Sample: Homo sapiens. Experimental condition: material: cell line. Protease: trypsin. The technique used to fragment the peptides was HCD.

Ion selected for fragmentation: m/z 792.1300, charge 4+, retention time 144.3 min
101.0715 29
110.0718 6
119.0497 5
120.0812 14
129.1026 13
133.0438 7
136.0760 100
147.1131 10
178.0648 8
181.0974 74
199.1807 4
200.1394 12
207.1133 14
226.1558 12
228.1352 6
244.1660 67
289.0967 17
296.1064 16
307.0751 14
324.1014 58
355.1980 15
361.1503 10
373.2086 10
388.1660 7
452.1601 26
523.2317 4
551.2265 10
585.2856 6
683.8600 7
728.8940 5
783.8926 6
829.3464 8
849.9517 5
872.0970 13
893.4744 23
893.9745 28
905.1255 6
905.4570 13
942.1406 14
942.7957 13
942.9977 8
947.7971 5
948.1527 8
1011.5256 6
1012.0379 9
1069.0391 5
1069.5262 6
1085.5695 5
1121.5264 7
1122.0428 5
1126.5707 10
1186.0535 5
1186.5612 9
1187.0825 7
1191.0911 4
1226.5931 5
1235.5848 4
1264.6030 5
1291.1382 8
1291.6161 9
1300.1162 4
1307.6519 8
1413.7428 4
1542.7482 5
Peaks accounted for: 101.0715 Imm-Q; 110.0718 Imm-H; 120.0812 Imm-F; 129.1026 y1-H2O; 133.0438 Imm-C(cam); 136.0760 Imm-Y; 147.1131 y1; 200.1394 int. QV-CO; 226.1558 y2-H2O; 228.1352 int. QV; 244.1660 y2; 289.0967 int. C[Carbamidomethyl]Q; 296.1064 a2; 324.1014 b2; 355.1980 y3-H2O; 373.2086 y3; 388.1660 int. C[Carbamidomethyl]QV; 452.1601 b3; 523.2317 a4; 551.2265 b4; 585.2856 y5; 728.8940 y13++; 849.9517 y15++; 872.0970 y23+++; 893.4744 y16++; 893.9745 y16++ M+1; 905.1255 y24+++; 905.4570 y24+++ M+1; 942.9977 y17++; 947.7971 y25+++; 1011.5256 y18++; 1069.0391 y19++; 1126.5707 y20++; 1307.6519 y23++
Rank 1: YC[Carbamidomethyl]QVSFQDDHVSLESAFTVRPLPDEPK as its M+1 isotope - likely; YC[Carbamidomethyl]QVSFQ[Deamidated]DDHVSLESAFTVRPLPDEPK - unlikely
Deamidation and a 13C precursor both add about 1 Da.
Protein: Structural maintenance of chromosomes flexible hinge domain-containing protein 1 (SMCHD1, A6NHR9) | Protein's organism: Homo sapiens | Observed mass: 3164.491 Da (M+1 peak)